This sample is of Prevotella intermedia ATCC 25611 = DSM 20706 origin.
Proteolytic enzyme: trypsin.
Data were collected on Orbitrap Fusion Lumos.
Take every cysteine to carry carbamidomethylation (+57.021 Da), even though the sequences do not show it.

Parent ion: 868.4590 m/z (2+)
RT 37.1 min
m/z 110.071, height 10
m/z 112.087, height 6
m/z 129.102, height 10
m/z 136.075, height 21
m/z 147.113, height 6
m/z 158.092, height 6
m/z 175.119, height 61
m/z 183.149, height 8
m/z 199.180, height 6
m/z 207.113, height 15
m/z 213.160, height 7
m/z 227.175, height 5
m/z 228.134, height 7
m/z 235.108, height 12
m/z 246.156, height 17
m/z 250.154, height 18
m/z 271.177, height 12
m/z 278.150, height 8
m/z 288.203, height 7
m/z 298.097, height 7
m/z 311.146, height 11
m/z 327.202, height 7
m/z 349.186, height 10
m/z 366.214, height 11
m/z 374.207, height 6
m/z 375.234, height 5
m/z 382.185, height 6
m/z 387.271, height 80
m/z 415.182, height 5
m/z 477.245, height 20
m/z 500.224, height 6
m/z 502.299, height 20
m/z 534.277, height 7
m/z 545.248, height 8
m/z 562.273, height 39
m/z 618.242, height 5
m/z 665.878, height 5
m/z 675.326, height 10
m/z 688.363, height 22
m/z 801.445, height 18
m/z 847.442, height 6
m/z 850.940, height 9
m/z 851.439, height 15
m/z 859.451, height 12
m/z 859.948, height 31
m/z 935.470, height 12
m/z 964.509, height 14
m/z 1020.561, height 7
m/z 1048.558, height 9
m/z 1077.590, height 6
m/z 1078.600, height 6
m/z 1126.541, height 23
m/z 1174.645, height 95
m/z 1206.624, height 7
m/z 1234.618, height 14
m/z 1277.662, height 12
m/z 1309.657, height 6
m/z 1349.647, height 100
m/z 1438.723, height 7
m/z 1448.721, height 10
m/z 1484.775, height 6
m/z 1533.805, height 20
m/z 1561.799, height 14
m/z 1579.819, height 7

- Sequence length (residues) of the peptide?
  15 residues in total.

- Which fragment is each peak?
  175.119: y1 +R | 288.203: y2 +L | 387.271: y3 +V | 502.299: y4 +D | 688.363: y6 +GE | 801.445: y7 +I | 964.509: y8 +Y | 1077.590: y9 +L | 1174.645: y10 +P | 665.878: y11²⁺ +R | 235.108: b2 +YA | 562.273: b5 +GNR | 935.470: b8 +PLY | 1048.558: b9 +I | 1234.618: b11 +GE | 1349.647: b12 +D | 675.326: b12²⁺ | 1448.721: b13 +V | 1561.799: b14 +L | 158.092: y1-NH3 | 271.177: y2-NH3 | 1484.775: y13-NH3 | 545.248: b5-NH3 | 207.113: a2 | 534.277: a5 | 1020.561: a9 | 1206.624: a11 | 1533.805: a14 | 859.451: precursor-H2O²⁺ | 859.948: precursor-NH3²⁺ | 213.160: internal VL | 374.207: internal PLY | 415.182: internal IGED | 112.087: imm R-NH3 | 136.075: imm Y | 1078.600: y9 isotope

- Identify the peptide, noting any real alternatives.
  - YAGNRPLYIGEDVLR (99%)